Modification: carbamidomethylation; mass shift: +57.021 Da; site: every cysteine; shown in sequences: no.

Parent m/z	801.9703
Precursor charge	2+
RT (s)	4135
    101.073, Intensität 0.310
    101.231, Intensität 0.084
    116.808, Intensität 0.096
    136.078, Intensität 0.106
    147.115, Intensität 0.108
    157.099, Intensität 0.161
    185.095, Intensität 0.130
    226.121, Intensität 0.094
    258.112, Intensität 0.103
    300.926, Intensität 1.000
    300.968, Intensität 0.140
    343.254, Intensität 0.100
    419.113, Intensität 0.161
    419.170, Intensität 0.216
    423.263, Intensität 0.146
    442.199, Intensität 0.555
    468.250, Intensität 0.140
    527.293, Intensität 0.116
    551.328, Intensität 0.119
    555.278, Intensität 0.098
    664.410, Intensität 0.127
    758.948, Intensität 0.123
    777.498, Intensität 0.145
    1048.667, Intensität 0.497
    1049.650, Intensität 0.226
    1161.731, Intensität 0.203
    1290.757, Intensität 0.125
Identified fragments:
147.115,y1 +K
423.263,y3 +YL
551.328,y4 +Q
664.410,y5 +L
777.498,y6 +I
1048.667,y9 +SAI
1161.731,y10 +I
1290.757,y11 +E
185.095,b2 +SP
442.199,b4 +QE
555.278,b5 +I
157.099,a2
468.250,int PQEI
101.073,Imm-Q
136.078,Imm-Y
Best candidate: SPQEISAIILQYLK, confident, 99%
Mods: none
Elemental formula: C74H123N17O22
Calculated mass: 1601.9029 Da
Error: +14.5 ppm
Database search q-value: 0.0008
From protein: Chaperone protein DnaK (dnaK, A0A1D2KP24)
Organism: Brochothrix thermosphacta
Neutral mass: 1601.926 Da
Specificity: one end was not made by the enzyme
Residues the ladder does not order: S1-P2, S6-I8, Y12-L13

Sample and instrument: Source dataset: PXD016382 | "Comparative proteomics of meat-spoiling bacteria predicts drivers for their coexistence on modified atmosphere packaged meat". Experimental condition: material: bacterial cells; medium: meat simulation medium; time: exponential growth phase. The peptides come from proteins digested with trypsin. Instrument: Q Exactive HF-X (fragmentation by HCD).